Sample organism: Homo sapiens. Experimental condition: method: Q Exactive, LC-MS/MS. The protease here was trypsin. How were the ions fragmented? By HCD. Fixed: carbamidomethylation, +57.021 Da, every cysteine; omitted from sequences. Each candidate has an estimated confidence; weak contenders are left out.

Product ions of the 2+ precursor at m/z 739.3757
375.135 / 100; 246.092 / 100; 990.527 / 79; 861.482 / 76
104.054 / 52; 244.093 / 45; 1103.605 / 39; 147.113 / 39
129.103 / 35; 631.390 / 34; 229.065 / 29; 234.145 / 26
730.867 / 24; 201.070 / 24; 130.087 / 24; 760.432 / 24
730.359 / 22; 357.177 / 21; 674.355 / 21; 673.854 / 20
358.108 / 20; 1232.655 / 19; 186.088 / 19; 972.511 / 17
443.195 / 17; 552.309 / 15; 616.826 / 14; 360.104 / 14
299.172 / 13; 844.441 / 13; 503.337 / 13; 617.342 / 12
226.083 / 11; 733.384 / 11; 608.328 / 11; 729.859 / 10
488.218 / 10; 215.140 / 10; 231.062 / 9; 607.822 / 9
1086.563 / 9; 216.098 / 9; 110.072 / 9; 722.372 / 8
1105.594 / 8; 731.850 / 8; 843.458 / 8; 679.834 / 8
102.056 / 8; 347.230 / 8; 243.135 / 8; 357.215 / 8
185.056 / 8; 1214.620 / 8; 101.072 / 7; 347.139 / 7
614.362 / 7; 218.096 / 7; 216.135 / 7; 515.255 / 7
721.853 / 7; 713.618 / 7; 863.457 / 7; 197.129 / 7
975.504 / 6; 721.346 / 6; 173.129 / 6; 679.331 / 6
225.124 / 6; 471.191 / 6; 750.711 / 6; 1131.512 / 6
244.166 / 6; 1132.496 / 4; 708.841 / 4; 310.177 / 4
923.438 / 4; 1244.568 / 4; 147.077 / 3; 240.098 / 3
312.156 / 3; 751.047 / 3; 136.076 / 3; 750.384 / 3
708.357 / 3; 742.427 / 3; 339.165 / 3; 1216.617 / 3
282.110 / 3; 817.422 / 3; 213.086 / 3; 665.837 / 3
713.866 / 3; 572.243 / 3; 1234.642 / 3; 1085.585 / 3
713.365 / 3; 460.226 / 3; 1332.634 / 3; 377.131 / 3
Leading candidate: MNELETEQRLSK
How sure: 0.99
Mods: none
Mass error: +8.5 ppm
Species: Homo sapiens
Observed mass: 1476.737 Da
Order not fixed by the main ion series: none
Ions assigned: Imm-Q at 101.072, Imm-E at 102.056, Imm-M at 104.054, y1-H2O at 129.103, y1-NH3 at 130.087, y1 at 147.113, internal EL-CO at 215.140, internal NE-CO at 216.098, y2-H2O at 216.135, a2 at 218.096, internal EL-H2O at 225.124, internal NE-H2O at 226.083, b2-NH3 at 229.065, y2 at 234.145, internal EL at 243.135, internal NE at 244.093, b2 at 246.092, internal NEL-H2O at 339.165, a3 at 347.139, y3 at 347.230, internal NEL at 357.177, b3-NH3 at 358.108, b3 at 375.135, a4 at 460.226, b4-NH3 at 471.191, b4 at 488.218, y4 at 503.337, internal TEQR at 515.255, y9++ at 552.309, y10-H2O++ at 607.822, y10-H2O++ isotope at 608.328, y5-NH3 at 614.362, y10++ at 616.826, y5 at 631.390, y11++ at 673.854, y11++ isotope at 674.355, p-H2O++ at 730.359, p-NH3++ at 730.867, y6-H2O at 742.427, y6 at 760.432, y7 at 861.482, y8-H2O at 972.511, y8 at 990.527, y9 at 1103.605, b9 at 1131.512, y10 at 1232.655